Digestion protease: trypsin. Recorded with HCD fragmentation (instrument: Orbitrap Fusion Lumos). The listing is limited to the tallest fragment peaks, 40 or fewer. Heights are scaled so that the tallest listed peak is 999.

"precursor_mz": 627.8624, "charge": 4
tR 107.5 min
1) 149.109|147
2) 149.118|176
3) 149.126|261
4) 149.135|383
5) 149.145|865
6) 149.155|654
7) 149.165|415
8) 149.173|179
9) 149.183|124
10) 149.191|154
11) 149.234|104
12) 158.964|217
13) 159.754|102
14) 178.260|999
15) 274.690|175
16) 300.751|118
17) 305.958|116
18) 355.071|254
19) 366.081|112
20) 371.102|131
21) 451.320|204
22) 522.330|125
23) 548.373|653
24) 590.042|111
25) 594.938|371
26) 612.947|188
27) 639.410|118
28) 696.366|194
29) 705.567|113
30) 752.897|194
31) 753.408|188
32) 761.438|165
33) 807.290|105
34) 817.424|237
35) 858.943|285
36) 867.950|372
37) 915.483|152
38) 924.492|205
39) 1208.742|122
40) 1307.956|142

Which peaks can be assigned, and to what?
y1 = 451.32; y2 = 548.37; y2^2+ = 274.69; b4 = 761.44; b9^2+ = 696.37; b11^2+ = 817.42; b12^2+ = 867.95; b13^2+ = 924.49; b12-H2O^2+ = 858.94; b13-H2O^2+ = 915.48

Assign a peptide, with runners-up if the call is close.
(+304.21)-VLEDVREDMLETLIPK(+304.21)
Certainty: confident

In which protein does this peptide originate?
G-patch domain and KOW motifs-containing protein (Gpkow, Q56A08), residues 413 to 428.